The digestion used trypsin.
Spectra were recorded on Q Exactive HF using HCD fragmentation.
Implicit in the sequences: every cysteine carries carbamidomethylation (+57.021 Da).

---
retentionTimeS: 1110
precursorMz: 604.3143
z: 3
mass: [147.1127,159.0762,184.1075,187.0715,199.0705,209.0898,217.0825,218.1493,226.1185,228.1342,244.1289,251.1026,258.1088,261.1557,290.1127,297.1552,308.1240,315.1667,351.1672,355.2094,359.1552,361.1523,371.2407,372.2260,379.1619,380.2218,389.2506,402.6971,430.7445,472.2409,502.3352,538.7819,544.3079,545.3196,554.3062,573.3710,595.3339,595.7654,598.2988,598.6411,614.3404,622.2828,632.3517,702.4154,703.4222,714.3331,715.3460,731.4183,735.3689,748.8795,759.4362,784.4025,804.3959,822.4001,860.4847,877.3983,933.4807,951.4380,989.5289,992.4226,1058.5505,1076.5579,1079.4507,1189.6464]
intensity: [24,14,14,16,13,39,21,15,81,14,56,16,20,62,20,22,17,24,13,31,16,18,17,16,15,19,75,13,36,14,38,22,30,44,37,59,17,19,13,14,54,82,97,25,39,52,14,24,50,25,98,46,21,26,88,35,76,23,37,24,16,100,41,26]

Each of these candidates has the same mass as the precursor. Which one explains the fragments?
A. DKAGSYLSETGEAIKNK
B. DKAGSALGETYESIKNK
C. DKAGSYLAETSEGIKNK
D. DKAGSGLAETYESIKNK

A. Count the b and y ions that match: 22 for A, 8 for B, 14 for C and 8 for D.

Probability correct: 0.99
Fragment matches: 147.11: y1; 261.16: y2; 389.25: y3; 502.34: y4; 573.37: y5; 702.42: y6; 759.44: y7; 380.22: y7++; 860.48: y8; 430.74: y8++; 989.53: y9; 1076.56: y10; 538.78: y10++; 1189.65: y11; 748.88: y14++; 784.40: y15++; 244.13: b2; 315.17: b3; 622.28: b6; 735.37: b7; 822.40: b8; 951.44: b9; 371.24: y3-H2O; 372.23: y3-NH3; 1058.55: y10-H2O; 226.12: b2-H2O; 297.16: b3-H2O; 804.40: b8-H2O; 402.70: b8-H2O++; 598.64: precursor-NH3+++; 159.08: int(TG); 187.07: int(GE); 199.07: int(SE-H2O); 217.08: int(SE); 251.10: int(SY); 258.11: int(GEA); 290.11: int(GSY-H2O); 308.12: int(GSY); 359.16: int(TGEA); 379.16: int(AGSY)
Further peaks fit a co-eluting peptide: RAFLGSVSDYCAQHAK [z=3] - 218.15: y2; 355.21: y3; 545.32: b5; 554.31: y5; 632.35: b6; 714.33: y6; 731.42: b7; 877.40: y7; 933.48: b9; 992.42: y8; 1079.45: y9